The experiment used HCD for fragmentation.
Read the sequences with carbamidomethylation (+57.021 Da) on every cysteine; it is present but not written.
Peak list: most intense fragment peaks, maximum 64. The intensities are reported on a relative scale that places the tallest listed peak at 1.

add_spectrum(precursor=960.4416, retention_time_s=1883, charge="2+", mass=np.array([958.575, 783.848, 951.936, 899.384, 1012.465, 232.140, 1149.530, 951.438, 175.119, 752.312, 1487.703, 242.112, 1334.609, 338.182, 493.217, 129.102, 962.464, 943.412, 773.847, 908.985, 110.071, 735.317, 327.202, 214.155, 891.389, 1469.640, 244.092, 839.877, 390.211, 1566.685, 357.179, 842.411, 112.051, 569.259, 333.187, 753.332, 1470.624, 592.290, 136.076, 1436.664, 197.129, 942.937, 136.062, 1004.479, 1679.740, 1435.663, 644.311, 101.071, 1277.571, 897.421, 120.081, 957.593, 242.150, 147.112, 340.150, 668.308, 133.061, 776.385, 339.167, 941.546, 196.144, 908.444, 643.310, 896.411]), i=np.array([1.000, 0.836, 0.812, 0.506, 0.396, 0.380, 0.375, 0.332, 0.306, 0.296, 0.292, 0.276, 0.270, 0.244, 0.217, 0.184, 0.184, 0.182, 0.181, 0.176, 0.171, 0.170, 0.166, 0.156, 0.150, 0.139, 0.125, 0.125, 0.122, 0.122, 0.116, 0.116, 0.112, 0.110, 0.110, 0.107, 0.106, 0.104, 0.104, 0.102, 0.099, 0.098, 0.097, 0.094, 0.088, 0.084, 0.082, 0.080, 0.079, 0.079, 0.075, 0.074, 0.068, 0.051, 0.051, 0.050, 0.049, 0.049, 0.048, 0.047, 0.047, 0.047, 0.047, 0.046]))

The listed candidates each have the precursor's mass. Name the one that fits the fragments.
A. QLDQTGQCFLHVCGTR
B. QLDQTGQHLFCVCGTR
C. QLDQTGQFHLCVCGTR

QLDQTGQHLFCVCGTR, option B. Ion types: b and y; matched: 13 for A, 16 for B and 14 for C.

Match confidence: 0.99
Interpreted peaks:
* 175.12 = y1
* 333.19 = y3
* 493.22 = y4
* 592.29 = y5
* 752.31 = y6
* 899.38 = y7
* 1012.47 = y8
* 1149.53 = y9
* 1277.57 = y10
* 1334.61 = y11
* 1435.66 = y12
* 839.88 = y14^2
* 896.41 = y15^2
* 242.15 = b2
* 357.18 = b3
* 643.31 = b6
* 773.85 = y13-NH3^2
* 339.17 = b3-H2O
* 340.15 = b3-NH3
* 569.26 = b5-NH3
* 891.39 = b8-NH3
* 1004.48 = b9-NH3
* 101.07 = a1
* 214.16 = a2
* 951.44 = prec-H2O^2
* 951.94 = prec-NH3^2
* 244.09 = DQ internal
* 110.07 = imm(H)
* 120.08 = imm(F)
* 1436.66 = y12 M+1